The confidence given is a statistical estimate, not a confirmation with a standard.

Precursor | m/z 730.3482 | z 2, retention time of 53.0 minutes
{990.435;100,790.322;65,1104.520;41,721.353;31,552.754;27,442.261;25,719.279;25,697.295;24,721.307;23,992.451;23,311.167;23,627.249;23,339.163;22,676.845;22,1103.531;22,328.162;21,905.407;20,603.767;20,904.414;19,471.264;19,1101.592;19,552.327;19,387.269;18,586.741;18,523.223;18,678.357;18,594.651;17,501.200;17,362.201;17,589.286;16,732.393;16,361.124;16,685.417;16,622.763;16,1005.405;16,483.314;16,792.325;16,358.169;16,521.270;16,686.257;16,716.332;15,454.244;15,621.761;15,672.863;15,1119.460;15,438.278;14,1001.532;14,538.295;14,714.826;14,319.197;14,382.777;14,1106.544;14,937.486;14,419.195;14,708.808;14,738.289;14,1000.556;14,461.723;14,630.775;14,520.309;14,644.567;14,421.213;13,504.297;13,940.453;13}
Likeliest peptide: ENLLSLAC(cam)QHQF (prob. 0.60); something unlisted (prob. 0.40)
What each peak is:
719.279 → y5
790.322 → y6
990.435 → y8
1103.531 → y9
339.163 → b3-H2O
721.353 → p-H2O^2+

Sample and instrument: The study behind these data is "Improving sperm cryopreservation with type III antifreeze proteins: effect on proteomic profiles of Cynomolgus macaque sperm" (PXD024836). Sample details: organism: Macaca fascicularis; material: sperm. Protease: trypsin. Acquired on timsTOF Pro.